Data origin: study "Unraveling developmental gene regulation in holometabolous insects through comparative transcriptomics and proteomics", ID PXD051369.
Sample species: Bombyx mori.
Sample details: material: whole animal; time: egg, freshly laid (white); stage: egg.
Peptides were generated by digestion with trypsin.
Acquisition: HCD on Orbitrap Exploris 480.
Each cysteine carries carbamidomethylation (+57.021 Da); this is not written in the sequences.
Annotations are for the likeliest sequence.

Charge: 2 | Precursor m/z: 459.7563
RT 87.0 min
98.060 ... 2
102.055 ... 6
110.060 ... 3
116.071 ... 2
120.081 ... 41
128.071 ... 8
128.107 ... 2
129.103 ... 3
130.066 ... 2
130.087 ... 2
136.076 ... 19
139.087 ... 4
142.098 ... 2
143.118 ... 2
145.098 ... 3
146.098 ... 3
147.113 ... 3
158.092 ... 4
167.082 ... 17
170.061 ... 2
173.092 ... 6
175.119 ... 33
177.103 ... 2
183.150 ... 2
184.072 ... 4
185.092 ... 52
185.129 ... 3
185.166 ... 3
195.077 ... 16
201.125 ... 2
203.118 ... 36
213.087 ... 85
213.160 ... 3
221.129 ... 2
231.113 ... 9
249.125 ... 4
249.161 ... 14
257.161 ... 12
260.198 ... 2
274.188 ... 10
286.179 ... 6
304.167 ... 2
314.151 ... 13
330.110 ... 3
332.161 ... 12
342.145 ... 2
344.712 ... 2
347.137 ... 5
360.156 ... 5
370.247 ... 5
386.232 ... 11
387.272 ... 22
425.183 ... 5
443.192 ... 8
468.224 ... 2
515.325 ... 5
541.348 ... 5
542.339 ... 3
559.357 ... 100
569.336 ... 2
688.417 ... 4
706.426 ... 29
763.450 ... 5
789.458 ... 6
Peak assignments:
y1 +R: 175.119
y2 +V: 274.188
y3 +L: 387.272
y5 +TA: 559.357
y6 +F: 706.426
y7 +G: 763.450
b2 +(+26.02)-EG: 213.087
b3 +F: 360.156
y1-17: 158.092
y2-17: 257.161
y3-17: 370.247
y5-18: 541.348
y6-18: 688.417
y6-18^2+: 344.712
b2-18: 195.077
b3-18: 342.145
b4-18: 443.192
a1: 128.071
a2: 185.092
a3: 332.161
int(TA-28): 145.098
int(TA): 173.092
int(AL): 185.129
int(LV-28): 185.166
int(LV): 213.160
int(FT-28): 221.129
int(FT-18): 231.113
int(FT): 249.125
int(TAL): 286.179
imm. E: 102.055
imm. F: 120.081
Interpretation: (+26.02)-EGFTALVR, 0.85
Monoisotopic mass: 917.4971 Da | Precursor error: +1.1 ppm | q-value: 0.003 | Measured neutral mass: 917.498 Da